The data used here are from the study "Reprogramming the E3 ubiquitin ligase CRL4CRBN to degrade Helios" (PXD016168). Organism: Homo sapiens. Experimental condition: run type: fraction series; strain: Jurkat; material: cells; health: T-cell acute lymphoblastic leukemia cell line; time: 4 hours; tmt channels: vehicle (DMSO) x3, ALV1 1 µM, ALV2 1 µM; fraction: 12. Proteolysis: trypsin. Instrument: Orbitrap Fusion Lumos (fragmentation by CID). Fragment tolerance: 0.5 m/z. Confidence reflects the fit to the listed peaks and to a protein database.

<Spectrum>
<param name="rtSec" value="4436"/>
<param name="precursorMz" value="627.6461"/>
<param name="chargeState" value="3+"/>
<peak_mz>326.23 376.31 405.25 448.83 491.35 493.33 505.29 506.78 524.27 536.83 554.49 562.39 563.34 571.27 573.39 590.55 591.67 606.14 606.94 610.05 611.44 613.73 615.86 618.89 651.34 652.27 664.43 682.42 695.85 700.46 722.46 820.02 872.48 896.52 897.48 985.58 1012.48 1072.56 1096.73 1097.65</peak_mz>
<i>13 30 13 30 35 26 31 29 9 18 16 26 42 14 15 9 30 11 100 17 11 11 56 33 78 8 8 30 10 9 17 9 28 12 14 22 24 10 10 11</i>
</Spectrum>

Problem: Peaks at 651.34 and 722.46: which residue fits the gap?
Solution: That is a gap of 71.12, so it matches alanine (A) (residue mass 71.04).

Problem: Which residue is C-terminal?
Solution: K (lysine).

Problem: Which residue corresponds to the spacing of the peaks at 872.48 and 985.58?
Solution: Delta = 113.10; match: leucine or isoleucine (L/I) (residue mass 113.08).

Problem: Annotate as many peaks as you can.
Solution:
* 326.23 = y3^2+
* 376.31 = y1
* 405.25 = y5^2+
* 448.83 = y6^2+
* 491.35 = y2
* 493.33 = b10^2+
* 505.29 = y7^2+
* 536.83 = b11^2+
* 606.94 = b13-H2O^2+
* 615.86 = b13^2+
* 651.34 = y3
* 652.27 = y3 13C
* 695.85 = b14^2+
* 722.46 = y4
* 820.02 = y14^2+
* 872.48 = b9
* 896.52 = y6
* 985.58 = b10
* 1072.56 = b11

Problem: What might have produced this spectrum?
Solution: NQGSELSGVISSAC[Carbamidomethyl]DK[TMT6plex]
Conf.: confident, 99%

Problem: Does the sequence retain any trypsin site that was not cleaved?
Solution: It has none.

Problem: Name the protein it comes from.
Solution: Mitotic checkpoint serine/threonine-protein kinase BUB1 (BUB1, O43683), residues 188 to 203.

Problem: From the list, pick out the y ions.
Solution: y1, y2, y3, y4, y5, y6, y7 and y14.

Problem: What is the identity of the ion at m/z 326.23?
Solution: m/z 326.23: y3^2+, the last 3 residues (CDK), charge 2+.